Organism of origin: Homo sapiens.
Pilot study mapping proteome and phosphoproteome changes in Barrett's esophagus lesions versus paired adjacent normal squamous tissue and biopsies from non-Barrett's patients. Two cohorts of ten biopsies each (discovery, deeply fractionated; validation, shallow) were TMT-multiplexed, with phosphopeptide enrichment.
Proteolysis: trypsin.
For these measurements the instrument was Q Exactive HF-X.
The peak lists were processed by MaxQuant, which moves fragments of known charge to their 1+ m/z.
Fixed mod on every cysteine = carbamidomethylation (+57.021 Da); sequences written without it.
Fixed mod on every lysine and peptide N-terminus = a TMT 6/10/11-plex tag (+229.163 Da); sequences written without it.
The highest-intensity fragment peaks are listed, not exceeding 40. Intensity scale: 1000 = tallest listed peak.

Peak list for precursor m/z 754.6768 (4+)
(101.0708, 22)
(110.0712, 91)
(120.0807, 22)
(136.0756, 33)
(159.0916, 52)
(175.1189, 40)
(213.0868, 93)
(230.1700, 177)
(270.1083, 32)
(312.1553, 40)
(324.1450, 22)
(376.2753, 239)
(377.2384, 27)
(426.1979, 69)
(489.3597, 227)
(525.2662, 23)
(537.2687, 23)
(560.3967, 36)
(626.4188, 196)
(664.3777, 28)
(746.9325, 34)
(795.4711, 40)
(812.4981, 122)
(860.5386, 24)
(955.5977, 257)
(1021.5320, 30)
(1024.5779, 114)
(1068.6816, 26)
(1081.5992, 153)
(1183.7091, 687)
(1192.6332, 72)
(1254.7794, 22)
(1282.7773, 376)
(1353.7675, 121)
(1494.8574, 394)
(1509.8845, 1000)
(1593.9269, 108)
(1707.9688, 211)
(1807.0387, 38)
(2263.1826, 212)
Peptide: GPKVDIDVPDVNVQGPDWHLK, 99%
Calculated monoisotopic mass: 3014.6798 Da; Error: -0.6 ppm; Share of listed intensity explained: 71%; Order taken from the database: G1-D5, P9-D10, P16-D17
Explained peaks: 101.07 imm. Q | 110.07 imm. H | 159.09 imm. W | 213.09 internal-PD | 230.17 whole tag | 270.11 internal-GPD | 312.16 internal-DVP | 324.15 internal-WH | 376.28 y1 | 426.20 internal-PDVN | 489.36 y2 | 525.27 internal-PDVNV | 626.42 y3 | 795.47 y4-NH3 | 812.50 y4 | 955.60 b5 | 1024.58 y6 | 1068.68 b6 | 1081.60 y7 | 1183.71 b7 | 1192.63 y8-NH3 | 1254.78 a8 | 1282.78 b8 | 1494.86 b10 | 1593.93 b11 | 1707.97 b12 | 1807.04 b13